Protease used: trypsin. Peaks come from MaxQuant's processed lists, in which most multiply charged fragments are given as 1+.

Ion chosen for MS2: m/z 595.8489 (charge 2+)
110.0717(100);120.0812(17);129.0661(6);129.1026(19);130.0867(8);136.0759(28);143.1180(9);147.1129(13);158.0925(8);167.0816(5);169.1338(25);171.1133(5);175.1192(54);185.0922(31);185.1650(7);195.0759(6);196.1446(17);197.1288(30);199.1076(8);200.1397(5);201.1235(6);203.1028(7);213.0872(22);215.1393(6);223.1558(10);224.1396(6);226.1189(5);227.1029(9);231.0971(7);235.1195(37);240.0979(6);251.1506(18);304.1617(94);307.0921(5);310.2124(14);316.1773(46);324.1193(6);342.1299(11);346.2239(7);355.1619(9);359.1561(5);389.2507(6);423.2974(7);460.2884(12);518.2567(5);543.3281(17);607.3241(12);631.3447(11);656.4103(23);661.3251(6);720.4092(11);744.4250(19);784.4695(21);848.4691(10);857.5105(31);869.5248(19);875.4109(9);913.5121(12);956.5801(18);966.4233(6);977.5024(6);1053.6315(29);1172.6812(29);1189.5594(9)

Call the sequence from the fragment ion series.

The precursor is at m/z 595.8489, its charge is 2+, and its neutral mass is 1189.683 Da.

y ions read from the C-terminal end; the starting point is water plus a proton (19.018):
y1 175.1192: +156.1014 = R
y2 304.1617: +129.0425 = E
y4 518.2567: +214.0950 = maybe D + V; order not shown
y5 631.3447: +113.0880 = L/I
y6 744.4250: +113.0803 = L/I
y7 857.5105: +113.0855 = L/I
y8 956.5801: +99.0696 = V
y9 1053.6315: +97.0514 = P
From the last y ion to the whole peptide (MH+): 137.06 = H

These singly charged ions give only part of the sequence: HPVLLL<gap 214.0950>ER. I and L are not distinguished.

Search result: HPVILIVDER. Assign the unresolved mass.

Gap 214.0950 -> VD (214.095)
Its calculated mass is 1189.682 Da, and the precursor gives 1189.683.

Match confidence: very strong, 99%
Labelled peaks:
110.0717 Imm-H
158.0925 y1-NH3+
169.1338 internal PV-CO
175.1192 y1+
197.1288 internal PV
235.1195 b2+
304.1617 y2+
310.2124 internal PVI
316.1773 y5++
423.2974 internal PVIL
518.2567 y4+
631.3447 y5+
744.4250 y6+
857.5105 y7+
869.5248 b8-H2O+
956.5801 y8+
1053.6315 y9+